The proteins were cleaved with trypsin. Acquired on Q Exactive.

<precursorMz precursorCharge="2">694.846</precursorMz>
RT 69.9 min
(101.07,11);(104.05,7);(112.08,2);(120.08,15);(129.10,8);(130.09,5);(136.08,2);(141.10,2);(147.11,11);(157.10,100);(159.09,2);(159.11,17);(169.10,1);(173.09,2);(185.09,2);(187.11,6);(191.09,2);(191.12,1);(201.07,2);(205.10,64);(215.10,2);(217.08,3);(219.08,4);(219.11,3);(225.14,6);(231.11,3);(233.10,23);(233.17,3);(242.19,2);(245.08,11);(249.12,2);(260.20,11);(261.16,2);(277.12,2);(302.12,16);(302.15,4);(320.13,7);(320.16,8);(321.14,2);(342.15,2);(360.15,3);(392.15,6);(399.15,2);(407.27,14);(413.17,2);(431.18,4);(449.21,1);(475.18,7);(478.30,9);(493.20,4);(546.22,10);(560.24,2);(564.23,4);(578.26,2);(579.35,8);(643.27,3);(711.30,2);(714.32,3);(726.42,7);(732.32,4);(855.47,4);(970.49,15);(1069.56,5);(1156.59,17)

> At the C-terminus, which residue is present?
The residue is lysine (K).

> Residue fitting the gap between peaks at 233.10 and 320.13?
Taking the difference yields 87.03, in agreement with serine (S), residue mass 87.03.

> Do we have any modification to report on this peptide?
No, there is none to report.

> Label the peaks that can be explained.
m/z 104.05: imm(M)
m/z 120.08: imm(F)
m/z 129.10: y(1)-H2O
m/z 130.09: y(1)-NH3
m/z 147.11: y(1)
m/z 159.11: int(SV-CO)
m/z 169.10: int(SV-H2O)
m/z 173.09: int(TA)
m/z 187.11: int(SV)
m/z 191.09: int(MS-CO)
m/z 191.12: int(AF-CO)
m/z 201.07: int(MS-H2O)
m/z 205.10: a(2)
m/z 215.10: int(VD)
m/z 217.08: int(DE-CO)
m/z 219.08: int(MS)
m/z 219.11: int(AF)
m/z 231.11: int(FT-H2O)
m/z 233.10: b(2)
m/z 233.17: int(FL-CO)
m/z 242.19: y(2)-H2O
m/z 245.08: int(DE)
m/z 249.12: int(FT)
m/z 260.20: y(2)
m/z 261.16: int(FL)
m/z 277.12: int(EF)
m/z 302.12: b(3)-H2O
m/z 302.15: int(FTA-H2O)
m/z 320.13: b(3)
m/z 320.16: int(FTA)
m/z 392.15: int(DEF)
m/z 407.27: y(3)
m/z 478.30: y(4)
m/z 493.20: int(DEFT)
m/z 579.35: y(5)
m/z 726.42: y(6)
m/z 855.47: y(7)
m/z 970.49: y(8)
m/z 1069.56: y(9)
m/z 1156.59: y(10)

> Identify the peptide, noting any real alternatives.
TMSVDEFTAFLK
Confidence in the match: 0.99